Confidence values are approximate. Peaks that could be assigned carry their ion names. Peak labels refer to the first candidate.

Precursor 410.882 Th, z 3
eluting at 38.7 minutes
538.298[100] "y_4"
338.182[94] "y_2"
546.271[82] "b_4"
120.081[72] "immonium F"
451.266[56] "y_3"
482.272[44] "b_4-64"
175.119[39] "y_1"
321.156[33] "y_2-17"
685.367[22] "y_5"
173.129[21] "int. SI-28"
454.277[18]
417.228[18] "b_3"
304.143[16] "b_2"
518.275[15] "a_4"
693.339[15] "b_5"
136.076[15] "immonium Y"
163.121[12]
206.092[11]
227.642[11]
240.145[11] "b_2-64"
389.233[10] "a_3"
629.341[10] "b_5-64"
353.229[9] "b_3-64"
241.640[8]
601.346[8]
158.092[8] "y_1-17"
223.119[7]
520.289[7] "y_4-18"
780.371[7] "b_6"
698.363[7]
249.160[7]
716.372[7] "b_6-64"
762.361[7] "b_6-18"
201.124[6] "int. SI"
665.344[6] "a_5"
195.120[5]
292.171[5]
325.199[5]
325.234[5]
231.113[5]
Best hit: M[Oxidation]RLEFSIYR
Assignment confidence: very high
Theoretical neutral mass: 1229.6227 Da
Matched intensity: 87%
Bond coverage: 7 of 8
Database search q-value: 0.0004
Protein match: Succinate dehydrogenase iron-sulfur subunit (sdhB, P07014)
Species: Escherichia coli
Precursor neutral mass: 1229.624 Da
Residues whose order the peaks leave open: M1-R2

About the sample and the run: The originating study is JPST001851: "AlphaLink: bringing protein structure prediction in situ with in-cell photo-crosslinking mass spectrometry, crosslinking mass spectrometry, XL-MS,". Sample source (organism): Escherichia coli. The sample: run type: fraction series; strain: K12; material: cells; treatment: photo-leucine labelling and in-cell UV crosslinking; dose: 0.75 mM photo-leucine; time: 22 h growth; medium: M9 minimal medium with 0.2% glucose; extract: membrane fraction, crosslinked peptides enriched by SCX and SEC; fraction: SCX20_SEC10. Peptides were generated by digestion with trypsin. Instrument | Orbitrap Fusion Lumos.